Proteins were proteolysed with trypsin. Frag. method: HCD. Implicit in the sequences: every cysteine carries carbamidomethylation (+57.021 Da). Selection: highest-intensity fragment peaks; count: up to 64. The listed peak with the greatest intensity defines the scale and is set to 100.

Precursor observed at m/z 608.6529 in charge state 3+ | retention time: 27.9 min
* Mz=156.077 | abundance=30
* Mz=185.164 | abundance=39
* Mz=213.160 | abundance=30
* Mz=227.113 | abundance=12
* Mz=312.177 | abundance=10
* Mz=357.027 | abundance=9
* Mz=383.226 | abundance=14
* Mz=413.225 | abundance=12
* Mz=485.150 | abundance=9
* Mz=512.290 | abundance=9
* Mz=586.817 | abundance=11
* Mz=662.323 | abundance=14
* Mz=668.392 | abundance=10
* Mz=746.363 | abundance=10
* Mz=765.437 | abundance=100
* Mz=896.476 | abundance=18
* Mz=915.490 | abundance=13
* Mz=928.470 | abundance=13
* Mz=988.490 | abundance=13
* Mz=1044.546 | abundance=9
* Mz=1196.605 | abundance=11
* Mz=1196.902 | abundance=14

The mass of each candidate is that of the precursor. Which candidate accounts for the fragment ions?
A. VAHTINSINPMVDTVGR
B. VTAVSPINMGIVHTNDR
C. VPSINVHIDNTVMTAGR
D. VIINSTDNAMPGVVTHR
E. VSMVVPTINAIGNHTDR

D
Looking at matched b and y ions, we get 1 for A, 1 for B, 0 for C, 10 for D and 0 for E.

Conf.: 99%
Labelled peaks:
| m/z | ion |
|---|---|
| 185.16 | a(2) |
| 213.16 | b(2) |
| 312.18 | y(2) |
| 383.23 | y(7)^2 |
| 413.23 | y(3) |
| 512.29 | y(4) |
| 668.39 | y(6) |
| 765.44 | y(7) |
| 896.48 | y(8) |
| 928.47 | b(9) |
| 1196.61 | y(11) |